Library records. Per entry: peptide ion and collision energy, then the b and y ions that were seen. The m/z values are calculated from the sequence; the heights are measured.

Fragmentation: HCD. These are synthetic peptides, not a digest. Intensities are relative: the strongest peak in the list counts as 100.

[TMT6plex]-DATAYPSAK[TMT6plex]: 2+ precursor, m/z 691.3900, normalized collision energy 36
345.197 25% b1
376.276 22% y1
416.234 17% b2
447.313 10% y2
517.282 24% b3
534.345 3% y3
588.319 53% b4
631.398 100% y4
751.382 56% b5
794.461 28% y5
865.498 12% y6
935.467 3% b7
966.546 12% y7
1006.504 3% b8
1037.583 14% y8

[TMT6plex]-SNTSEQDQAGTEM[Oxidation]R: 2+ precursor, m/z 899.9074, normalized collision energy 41
175.119 63% y1
317.202 42% b1
322.154 10% y2
431.245 38% b2
532.293 35% b3
619.325 37% b4
748.367 53% b5
876.426 27% b6
991.453 100% b7
1119.512 23% b8
1190.549 12% b9
1247.570 7% b10
1477.660 7% b12

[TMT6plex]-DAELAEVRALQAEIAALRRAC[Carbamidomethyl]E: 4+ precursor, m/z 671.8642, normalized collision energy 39
148.060 4% y1
308.091 4% y2
345.197 11% b1
416.234 9% b2
438.229 5% y7++
473.748 4% y8++
530.290 44% y9++
535.229 8% y4
545.277 51% b3
557.309 13% b8++
592.827 7% b9++
609.672 80% y16+++
630.330 13% y11++
649.369 19% b10++
658.361 46% b4
694.359 14% y12++
713.399 41% b11++
714.060 7% y19+++
729.398 36% b5
748.917 35% b12++
750.901 14% y13++
769.443 6% b19+++
780.753 18% y21+++
786.420 32% y14++
813.438 100% b13++
858.441 73% b6
869.980 8% b14++
905.499 18% b15++

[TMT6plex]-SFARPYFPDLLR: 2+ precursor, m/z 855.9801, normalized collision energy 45
175.119 100% y1
288.203 11% y2
317.202 32% b1
401.287 50% y3
464.271 28% b2
476.266 2% b6++
516.314 2% y4
535.308 24% b3
613.367 7% y5
655.840 25% b9++
691.409 8% b4
760.435 3% y6
951.525 4% b6
1020.551 13% y8
1098.593 2% b7
1310.673 14% b9

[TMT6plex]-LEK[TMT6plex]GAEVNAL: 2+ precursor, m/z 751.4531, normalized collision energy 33
203.139 2% y2
317.182 2% y3
343.254 6% b1
472.297 5% b2
479.310 7% b5++
543.832 58% b6++
593.366 43% b7++
650.387 100% b8++
685.906 75% b9++
829.555 2% b3
957.613 2% b5
1030.609 3% y8
1086.656 7% b6
1159.652 4% y9
1185.724 5% b7